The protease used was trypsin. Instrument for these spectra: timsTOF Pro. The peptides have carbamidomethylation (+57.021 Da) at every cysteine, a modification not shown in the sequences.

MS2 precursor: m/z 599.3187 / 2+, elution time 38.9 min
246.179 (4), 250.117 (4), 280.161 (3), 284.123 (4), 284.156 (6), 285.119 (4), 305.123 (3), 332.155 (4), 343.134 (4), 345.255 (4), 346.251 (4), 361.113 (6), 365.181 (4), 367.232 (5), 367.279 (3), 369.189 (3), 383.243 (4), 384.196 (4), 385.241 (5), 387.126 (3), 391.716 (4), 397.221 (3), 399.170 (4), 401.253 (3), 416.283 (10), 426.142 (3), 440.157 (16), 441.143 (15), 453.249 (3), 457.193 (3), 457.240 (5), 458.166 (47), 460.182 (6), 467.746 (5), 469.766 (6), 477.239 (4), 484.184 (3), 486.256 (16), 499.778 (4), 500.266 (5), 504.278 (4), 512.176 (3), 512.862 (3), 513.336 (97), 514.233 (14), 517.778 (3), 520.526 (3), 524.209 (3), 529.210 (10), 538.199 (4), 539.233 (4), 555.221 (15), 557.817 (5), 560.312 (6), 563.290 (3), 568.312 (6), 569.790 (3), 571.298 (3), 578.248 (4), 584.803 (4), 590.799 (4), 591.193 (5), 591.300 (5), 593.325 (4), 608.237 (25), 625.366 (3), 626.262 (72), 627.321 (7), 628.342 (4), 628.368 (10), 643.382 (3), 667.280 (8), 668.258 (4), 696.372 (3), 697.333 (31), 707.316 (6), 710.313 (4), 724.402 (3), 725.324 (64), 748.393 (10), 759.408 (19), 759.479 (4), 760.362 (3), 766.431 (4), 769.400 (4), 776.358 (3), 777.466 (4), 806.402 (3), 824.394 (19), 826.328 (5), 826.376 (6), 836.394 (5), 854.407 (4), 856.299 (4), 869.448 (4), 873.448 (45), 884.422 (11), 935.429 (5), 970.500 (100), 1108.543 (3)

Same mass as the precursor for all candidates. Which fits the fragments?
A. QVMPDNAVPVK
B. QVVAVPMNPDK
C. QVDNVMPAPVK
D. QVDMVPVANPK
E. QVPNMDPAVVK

QVPNMDPAVVK, option E.

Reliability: almost certain, 99%
Peak identities: y(2) = 246.179, internal DPA = 284.123, y(3) = 345.255, internal PAVV = 367.232, y(4) = 416.283, internal PNMD = 458.166, y(9)-NH3++ = 477.239, y(5) = 513.336, internal PNMDP = 555.221, p-NH3++ = 590.799, p-NH3++ 13C = 591.300, internal PNMDPA = 626.262, y(6) = 628.368, b(6)-H2O = 667.280, b(6)-NH3 = 668.258, y(7) = 759.408, y(8) = 873.448, b(9)-NH3 = 935.429, y(9) = 970.500